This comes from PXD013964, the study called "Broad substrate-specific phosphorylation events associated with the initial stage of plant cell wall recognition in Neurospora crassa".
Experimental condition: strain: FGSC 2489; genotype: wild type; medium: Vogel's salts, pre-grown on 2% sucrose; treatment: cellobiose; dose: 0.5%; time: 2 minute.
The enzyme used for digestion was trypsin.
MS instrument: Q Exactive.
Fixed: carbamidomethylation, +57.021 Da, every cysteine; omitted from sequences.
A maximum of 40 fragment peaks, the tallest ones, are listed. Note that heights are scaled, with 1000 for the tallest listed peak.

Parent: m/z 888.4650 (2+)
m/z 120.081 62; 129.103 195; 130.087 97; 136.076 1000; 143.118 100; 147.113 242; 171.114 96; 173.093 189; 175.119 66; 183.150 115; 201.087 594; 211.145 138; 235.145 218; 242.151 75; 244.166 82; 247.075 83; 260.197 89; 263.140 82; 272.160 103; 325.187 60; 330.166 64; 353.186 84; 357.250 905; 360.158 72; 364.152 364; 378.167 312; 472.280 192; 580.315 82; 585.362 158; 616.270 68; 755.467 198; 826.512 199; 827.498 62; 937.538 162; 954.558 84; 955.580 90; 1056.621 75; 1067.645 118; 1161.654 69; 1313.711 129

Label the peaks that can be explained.
147.11,y1
260.20,y2
357.25,y3
472.28,y4
585.36,y5
755.47,y7
826.51,y8
954.56,y9
1067.65,y10
1313.71,y12
201.09,b2
364.15,b3
129.10,y1-H2O
130.09,y1-NH3
937.54,y9-NH3
173.09,a2
143.12,internal GI-CO
171.11,internal GI
183.15,internal PL-CO
211.15,internal PL
235.15,internal YV-CO
242.15,internal IQ
247.08,internal DM
263.14,internal YV
360.16,internal DMI
378.17,internal YVD
136.08,Imm-Y

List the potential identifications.
  AEYVDMIQAGILDPLK - 99%